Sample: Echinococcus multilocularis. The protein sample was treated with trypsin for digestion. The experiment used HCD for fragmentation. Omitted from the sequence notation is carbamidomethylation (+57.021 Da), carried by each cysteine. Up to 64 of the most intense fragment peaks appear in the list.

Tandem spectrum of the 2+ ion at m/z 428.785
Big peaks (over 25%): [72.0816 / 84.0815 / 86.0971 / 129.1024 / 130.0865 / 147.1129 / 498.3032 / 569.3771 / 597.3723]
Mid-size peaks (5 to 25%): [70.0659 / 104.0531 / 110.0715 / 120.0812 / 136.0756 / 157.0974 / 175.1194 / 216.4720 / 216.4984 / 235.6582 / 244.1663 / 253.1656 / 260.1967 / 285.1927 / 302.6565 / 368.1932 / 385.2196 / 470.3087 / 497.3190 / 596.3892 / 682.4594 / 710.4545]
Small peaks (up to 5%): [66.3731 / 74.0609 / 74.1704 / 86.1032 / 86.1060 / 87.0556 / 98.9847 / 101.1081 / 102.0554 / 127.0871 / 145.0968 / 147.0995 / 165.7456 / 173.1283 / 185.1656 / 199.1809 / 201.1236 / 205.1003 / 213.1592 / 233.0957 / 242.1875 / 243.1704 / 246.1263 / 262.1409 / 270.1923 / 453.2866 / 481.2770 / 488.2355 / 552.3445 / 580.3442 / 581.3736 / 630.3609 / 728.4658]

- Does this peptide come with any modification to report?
  No, none.

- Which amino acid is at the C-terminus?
  Lysine, written K.

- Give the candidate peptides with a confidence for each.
    LRDIVLK, probability 0.90

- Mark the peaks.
  86.0971: immonium L/I, 147.1129: y1, 129.1024: y1-H2O, 597.3723: b5, 130.0865: y1-NH3, 84.0815: immonium K-NH3, 72.0816: immonium V, 498.3032: b4, 569.3771: a5, 682.4594: a6, 260.1967: y2, 385.2196: b3, 710.4545: b6, 368.1932: b3-NH3, 253.1656: b2-NH3, 470.3087: a4, 185.1656: internal-IV-CO, 270.1923: b2, 242.1875: y2-H2O, 481.2770: b4-NH3, 213.1592: internal-IV, 101.1081: immonium K, 243.1704: y2-NH3, 580.3442: b5-NH3